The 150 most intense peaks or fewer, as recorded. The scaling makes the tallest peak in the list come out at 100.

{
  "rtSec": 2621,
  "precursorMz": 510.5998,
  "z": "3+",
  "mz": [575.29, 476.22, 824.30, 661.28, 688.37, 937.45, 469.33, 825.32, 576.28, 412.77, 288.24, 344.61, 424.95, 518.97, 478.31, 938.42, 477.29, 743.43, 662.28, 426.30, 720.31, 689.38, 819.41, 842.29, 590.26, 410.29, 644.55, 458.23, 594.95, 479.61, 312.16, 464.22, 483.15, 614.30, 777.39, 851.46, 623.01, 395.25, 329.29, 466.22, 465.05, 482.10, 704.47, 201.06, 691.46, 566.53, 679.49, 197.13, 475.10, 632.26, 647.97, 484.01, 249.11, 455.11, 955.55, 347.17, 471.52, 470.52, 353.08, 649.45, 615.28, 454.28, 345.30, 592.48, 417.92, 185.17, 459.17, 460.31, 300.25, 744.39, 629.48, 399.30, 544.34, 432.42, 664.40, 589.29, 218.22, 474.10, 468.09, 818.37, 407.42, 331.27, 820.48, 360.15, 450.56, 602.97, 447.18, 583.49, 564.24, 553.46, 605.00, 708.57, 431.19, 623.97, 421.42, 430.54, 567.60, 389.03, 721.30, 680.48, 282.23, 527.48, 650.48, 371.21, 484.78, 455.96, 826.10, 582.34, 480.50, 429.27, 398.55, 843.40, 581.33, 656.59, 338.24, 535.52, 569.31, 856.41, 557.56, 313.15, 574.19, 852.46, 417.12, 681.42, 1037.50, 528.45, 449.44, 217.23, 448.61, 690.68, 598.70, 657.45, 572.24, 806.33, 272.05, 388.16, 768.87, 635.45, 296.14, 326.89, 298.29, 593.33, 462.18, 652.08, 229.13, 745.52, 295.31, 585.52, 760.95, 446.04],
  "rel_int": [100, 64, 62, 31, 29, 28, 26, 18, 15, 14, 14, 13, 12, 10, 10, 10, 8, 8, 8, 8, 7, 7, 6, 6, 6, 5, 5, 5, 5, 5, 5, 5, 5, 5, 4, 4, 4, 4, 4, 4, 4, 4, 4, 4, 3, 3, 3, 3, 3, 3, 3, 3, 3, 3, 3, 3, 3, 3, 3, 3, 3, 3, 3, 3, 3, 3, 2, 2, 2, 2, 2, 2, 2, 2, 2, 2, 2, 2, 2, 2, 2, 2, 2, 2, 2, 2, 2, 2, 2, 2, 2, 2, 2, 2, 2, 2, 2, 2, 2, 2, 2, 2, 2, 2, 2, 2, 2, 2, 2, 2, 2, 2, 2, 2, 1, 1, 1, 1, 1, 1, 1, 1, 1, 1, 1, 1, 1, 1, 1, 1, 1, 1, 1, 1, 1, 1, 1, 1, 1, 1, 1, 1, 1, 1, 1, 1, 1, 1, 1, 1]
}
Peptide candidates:
1. ELVHEAYLVEEAK (99%)
Formula: C69H108N16O23 | Theoretical neutral mass: 1528.7773 Da | Precursor mass error: +0.2 ppm | Matched intensity: 61% | Cleavages seen: 6 of 12 | Taxon: Trypanosoma cruzi | Residues whose order the peaks leave open: E1-A6, A12-K13
Peak assignments: y2 = 218.22, y3 = 347.17, y4 = 476.22, y5 = 575.29, y5^2+ = 288.24, y6 = 688.37, y6^2+ = 344.61, y7 = 851.46, b7 = 842.29, b8 = 955.55, b8^2+ = 478.31, b6-H2O = 661.28, b7-H2O = 824.30, b7-H2O^2+ = 412.77, b8-H2O = 937.45, b8-H2O^2+ = 469.33, b9-H2O^2+ = 518.97, y4 isotope = 477.29, y5 isotope = 576.28, b6-H2O isotope = 662.28, y6 isotope = 689.38, b7-H2O isotope = 825.32, b7 isotope = 843.40, y7 isotope = 852.46, b8-H2O isotope = 938.42

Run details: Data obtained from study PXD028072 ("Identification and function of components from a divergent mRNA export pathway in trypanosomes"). Material from Trypanosoma cruzi Dm28c was analysed. Sample conditions: strain: Dm28c; genotype: wild type. The peptides come from proteins digested with trypsin. Measurements were performed with LTQ Orbitrap XL ETD as the instrument. Fragments were measured at unit resolution, so match them within 0.5 m/z.